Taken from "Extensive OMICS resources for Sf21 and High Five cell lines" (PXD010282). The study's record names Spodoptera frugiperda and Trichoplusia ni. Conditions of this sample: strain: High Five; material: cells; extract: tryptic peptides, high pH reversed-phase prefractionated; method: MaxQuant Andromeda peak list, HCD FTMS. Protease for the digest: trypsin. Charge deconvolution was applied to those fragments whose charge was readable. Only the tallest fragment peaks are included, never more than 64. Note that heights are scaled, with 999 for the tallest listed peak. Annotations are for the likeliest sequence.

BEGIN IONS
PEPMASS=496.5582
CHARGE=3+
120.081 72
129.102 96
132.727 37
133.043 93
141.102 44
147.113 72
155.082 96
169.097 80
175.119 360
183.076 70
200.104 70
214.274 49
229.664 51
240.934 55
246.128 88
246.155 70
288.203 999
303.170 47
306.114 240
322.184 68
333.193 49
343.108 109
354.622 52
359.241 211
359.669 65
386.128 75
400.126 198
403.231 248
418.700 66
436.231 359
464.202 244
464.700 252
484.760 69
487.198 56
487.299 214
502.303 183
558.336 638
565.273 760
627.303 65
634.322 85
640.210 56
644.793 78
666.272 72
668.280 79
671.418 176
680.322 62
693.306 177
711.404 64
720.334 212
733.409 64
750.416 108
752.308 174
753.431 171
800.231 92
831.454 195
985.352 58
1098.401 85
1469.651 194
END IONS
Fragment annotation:
558.336: y5
175.119: y1
487.299: y4
359.241: y3
400.126: b6-H2O++
831.454: y7
671.418: y6
343.108: b3-NH3
133.043: C(cam) immonium
800.231: b6-NH3
644.793: y10++
183.076: b2-NH3
200.104: b2
246.155: y2
484.760: y8++
Candidate: QAC(+57.02)C(+57.02)HC(+57.02)IAQLAR (prob. 99%)
PTMs: carbamidomethylation on C3, carbamidomethylation on C4 and carbamidomethylation on C6; Theoretical neutral mass: 1486.6592 Da; Intensity explained: 30%; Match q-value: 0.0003; Taxon: Trichoplusia ni; Residues the ladder does not order: Q1-A2